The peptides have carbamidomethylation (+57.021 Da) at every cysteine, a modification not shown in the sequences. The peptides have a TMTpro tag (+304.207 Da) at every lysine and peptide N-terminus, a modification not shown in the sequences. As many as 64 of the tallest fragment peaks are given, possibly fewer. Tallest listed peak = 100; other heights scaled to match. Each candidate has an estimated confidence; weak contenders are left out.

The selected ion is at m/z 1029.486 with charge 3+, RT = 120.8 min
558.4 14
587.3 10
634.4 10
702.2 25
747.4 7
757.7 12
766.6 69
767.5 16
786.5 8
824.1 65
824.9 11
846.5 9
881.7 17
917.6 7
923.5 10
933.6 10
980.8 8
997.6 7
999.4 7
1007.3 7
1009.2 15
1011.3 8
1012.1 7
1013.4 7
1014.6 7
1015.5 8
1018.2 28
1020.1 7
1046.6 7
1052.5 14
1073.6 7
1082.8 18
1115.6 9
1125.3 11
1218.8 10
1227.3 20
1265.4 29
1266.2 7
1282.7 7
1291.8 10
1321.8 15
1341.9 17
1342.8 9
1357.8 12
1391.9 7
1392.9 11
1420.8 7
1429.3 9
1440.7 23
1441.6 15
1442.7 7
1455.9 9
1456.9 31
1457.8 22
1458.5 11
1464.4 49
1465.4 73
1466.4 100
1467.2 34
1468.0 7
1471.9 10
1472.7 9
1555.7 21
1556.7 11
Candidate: TVECEEGSEDDESLREMVELAAQR
Chance of being right: 99%
Modified residues: only the fixed ones
Formula: C118[13C]7H205N33[15N]2O51S2
Theoretical neutral mass: 3085.4141 Da
Cleavages seen: 15 of 23
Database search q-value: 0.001
Protein: Cleavage and polyadenylation specificity factor subunit 3 (CPSF3, Q9UKF6)
Protein positions: 652-675
Protein's organism: Homo sapiens
Identified fragments:
558.4 14 y5
587.3 10 ?
634.4 10 b3
702.2 25 y12^2
747.4 7 ?
757.7 12 ?
766.6 69 y13^2
767.5 16 ?
786.5 8 y7
824.1 65 y14^2
824.9 11 ?
846.5 9 ?
881.7 17 y15^2
917.6 7 y8
923.5 10 b5
933.6 10 ?
980.8 8 ?
997.6 7 ?
999.4 7 ?
1007.3 7 ?
1009.2 15 y18-H2O^2
1011.3 8 ?
1012.1 7 ?
1013.4 7 ?
1014.6 7 ?
1015.5 8 ?
1018.2 28 y18^2
1020.1 7 ?
1046.6 7 y9
1052.5 14 b6
1073.6 7 y19-H2O^2
1082.8 18 y19^2
1115.6 9 ?
1125.3 11 ?
1218.8 10 ?
1227.3 20 y21^2
1265.4 29 b19^2
1266.2 7 ?
1282.7 7 y22-H2O^2
1291.8 10 y22^2
1321.8 15 b20^2
1341.9 17 ?
1342.8 9 ?
1357.8 12 ?
1391.9 7 ?
1392.9 11 b22^2
1420.8 7 ?
1429.3 9 ?
1440.7 23 b10
1441.6 15 b10 M+1
1442.7 7 ?
1455.9 9 ?
1456.9 31 b23^2
1457.8 22 ?
1458.5 11 ?
1464.4 49 ?
1465.4 73 ?
1466.4 100 ?
1467.2 34 ?
1468.0 7 ?
1471.9 10 ?
1472.7 9 ?
1555.7 21 b11
1556.7 11 b11 M+1

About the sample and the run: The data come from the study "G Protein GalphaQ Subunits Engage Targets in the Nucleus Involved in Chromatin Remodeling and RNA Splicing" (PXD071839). The sample originates from Homo sapiens. Recorded for this sample: strain: HEK293A; material: cells; extract: streptavidin pulldown of biotinylated proteins; multiplexed conditions: Galphaq(Q209L)-TurboID, Galphaq(wild type)-TurboID, TurboID-CaaX control. Proteolysis was carried out with trypsin. Instrument: Orbitrap Fusion, CID. Fragment tolerance: 0.5 m/z.